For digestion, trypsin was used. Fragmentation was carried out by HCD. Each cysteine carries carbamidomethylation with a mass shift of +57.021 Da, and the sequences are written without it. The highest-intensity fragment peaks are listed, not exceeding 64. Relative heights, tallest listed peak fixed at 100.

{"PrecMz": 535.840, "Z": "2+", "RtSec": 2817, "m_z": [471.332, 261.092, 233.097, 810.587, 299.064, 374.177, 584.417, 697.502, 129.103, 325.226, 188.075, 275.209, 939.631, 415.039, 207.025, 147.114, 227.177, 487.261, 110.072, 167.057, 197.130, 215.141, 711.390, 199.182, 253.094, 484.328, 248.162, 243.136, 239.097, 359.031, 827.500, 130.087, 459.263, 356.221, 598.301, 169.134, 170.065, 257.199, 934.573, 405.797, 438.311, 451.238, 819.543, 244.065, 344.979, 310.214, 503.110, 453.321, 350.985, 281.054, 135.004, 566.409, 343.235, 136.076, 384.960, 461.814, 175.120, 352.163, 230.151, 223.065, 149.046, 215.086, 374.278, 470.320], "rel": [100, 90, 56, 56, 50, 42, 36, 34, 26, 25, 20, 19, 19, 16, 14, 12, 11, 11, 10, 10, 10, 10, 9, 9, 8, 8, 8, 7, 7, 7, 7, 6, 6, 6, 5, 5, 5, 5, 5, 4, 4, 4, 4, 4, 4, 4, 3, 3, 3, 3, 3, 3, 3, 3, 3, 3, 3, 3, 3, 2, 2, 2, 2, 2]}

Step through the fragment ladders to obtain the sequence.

The 2+ precursor at m/z 535.840 corresponds to a neutral mass of 1069.665 Da.

y ladder as read from the C-terminus, with water plus a proton (19.018) as the base:
y1 147.114: +128.096 = K
y2 275.209: +128.095 = K
y3 374.278: +99.069 = V
y4 471.332: +97.054 = P
y5 584.417: +113.085 = L/I
y6 697.502: +113.085 = L/I
y7 810.587: +113.085 = L/I
y8 939.631: +129.044 = E
From the last y ion to the whole peptide (MH+): 131.04 = M

b ladder (N-terminus first), start = proton (1.007):
b2 261.092: +260.085 = possibly E + M (order not shown)
b3 374.177: +113.085 = L/I
b4 487.261: +113.084 = L/I

The match is MELLIPVKK (calculated mass 1069.657 Da). The masses do not tell L from I, so that choice is not read from the ladders.

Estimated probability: 0.99
Peak assignments:
147.114  y1
275.209  y2
374.278  y3
471.332  y4
584.417  y5
697.502  y6
810.587  y7
405.797  y7^2
939.631  y8
470.320  y8^2
261.092  b2
374.177  b3
487.261  b4
129.103  y1-H2O
130.087  y1-NH3
257.199  y2-H2O
453.321  y4-H2O
233.097  a2
169.134  int(PV-CO)
197.130  int(PV)
199.182  int(LL-CO)
215.141  int(EL-CO)
227.177  int(LL)
243.136  int(EL)
310.214  int(IPV)
325.226  int(PVK)
356.221  int(ELL)
438.311  int(IPVK)